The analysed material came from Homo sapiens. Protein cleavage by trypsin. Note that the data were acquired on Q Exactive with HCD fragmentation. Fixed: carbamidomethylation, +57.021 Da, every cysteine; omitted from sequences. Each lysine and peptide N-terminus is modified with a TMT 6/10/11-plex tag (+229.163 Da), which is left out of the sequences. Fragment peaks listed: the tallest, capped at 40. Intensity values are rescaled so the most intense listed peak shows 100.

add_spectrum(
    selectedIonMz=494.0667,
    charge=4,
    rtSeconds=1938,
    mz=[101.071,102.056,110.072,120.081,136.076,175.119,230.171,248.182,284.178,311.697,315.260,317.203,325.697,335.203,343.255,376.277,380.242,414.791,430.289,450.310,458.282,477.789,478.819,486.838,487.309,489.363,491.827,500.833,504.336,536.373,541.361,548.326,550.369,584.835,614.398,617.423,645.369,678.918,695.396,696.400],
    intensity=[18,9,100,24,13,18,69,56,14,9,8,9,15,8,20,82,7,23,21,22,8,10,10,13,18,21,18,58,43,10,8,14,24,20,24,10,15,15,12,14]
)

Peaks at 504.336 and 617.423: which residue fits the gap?
Observed 113.087, residue mass 113.084, matched to leucine or isoleucine (L/I).

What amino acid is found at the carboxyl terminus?
K (lysine).

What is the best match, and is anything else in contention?
KLQATVQELQK 99%

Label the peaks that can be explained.
376.277: y1, 504.336: y2, 617.423: y3, 414.791: b3(2+), 450.310: b4(2+), 500.833: b5(2+), 550.369: b6(2+), 614.398: b7(2+), 678.918: b8(2+), 487.309: y2-NH3, 491.827: b5-H2O(2+), 541.361: b6-H2O(2+), 101.071: imm. Q, 102.056: imm. E, 230.171: tag ion

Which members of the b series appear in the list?
b3, b4, b5, b6, b7 and b8.

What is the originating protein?
Coronin-1A (CORO1A, P31146), residues 439 to 449.

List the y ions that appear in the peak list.
y1, y2 and y3.